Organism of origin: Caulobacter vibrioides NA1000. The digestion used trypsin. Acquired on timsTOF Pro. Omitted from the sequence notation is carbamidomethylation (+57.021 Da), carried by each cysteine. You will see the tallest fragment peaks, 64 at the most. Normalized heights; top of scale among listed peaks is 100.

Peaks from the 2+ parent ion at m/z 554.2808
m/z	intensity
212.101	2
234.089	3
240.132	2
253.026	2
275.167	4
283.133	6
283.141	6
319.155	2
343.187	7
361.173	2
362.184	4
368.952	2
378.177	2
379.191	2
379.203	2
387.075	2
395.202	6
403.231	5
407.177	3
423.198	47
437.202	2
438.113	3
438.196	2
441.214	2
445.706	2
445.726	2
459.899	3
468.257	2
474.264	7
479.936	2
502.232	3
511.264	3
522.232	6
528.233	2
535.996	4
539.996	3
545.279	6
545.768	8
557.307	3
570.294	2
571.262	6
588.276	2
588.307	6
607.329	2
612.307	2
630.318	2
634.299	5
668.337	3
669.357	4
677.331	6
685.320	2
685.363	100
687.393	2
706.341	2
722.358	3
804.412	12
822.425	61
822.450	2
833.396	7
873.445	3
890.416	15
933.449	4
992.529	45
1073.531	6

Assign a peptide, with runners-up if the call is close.
DGIHPNAQGAK
Chance of being right: 0.99

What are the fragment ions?
275.167 y3 | 403.231 y4 | 474.264 y5 | 588.307 y6 | 685.363 y7 | 343.187 y7^2 | 822.425 y8 | 468.257 y9^2 | 992.529 y10 | 423.198 b4 | 634.299 b6 | 833.396 b8 | 890.416 b9 | 445.706 b9^2 | 668.337 y7-NH3 | 502.232 b5-H2O | 437.202 b9-NH3^2 | 395.202 a4 | 545.279 p-H2O^2 | 545.768 p-NH3^2 | 283.141 internal-PNA

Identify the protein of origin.
Acyl-CoA thioesterase I/lysophospholipase (CCNA_01836, A0A0H3C7J0), residues 185 to 195.

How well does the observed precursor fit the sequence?
m/z (calc) = 554.2807; error = +0.2 ppm.

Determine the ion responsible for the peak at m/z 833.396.
Peak m/z 833.396 -> b8: the first 8 residues (DGIHPNAQ), charge 1+.

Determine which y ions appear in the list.
y3, y4, y5, y6, y7, y8, y9 and y10.